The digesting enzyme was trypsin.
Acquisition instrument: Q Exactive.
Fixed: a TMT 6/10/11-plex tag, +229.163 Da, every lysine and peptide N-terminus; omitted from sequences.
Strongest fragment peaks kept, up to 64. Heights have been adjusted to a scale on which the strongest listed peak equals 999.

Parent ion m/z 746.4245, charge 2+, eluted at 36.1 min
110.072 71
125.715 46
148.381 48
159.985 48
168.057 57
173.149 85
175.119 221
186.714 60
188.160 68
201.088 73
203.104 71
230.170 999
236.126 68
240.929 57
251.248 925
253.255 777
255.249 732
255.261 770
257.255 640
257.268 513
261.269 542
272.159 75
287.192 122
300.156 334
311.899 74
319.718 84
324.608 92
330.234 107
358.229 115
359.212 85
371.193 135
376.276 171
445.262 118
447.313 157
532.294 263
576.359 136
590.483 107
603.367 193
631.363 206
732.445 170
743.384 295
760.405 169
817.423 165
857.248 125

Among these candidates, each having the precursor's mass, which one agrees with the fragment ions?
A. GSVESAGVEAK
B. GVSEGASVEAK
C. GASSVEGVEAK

C.

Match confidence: 0.99
Labelled peaks:
230.170 → tag ion
287.192 → b(1)
330.234 → a(2)
358.229 → b(2)
376.276 → y(1)
445.262 → b(3)
447.313 → y(2)
532.294 → b(4)
576.359 → y(3)
603.367 → a(5)
631.363 → b(5)
732.445 → y(5)
760.405 → b(6)
817.423 → b(7)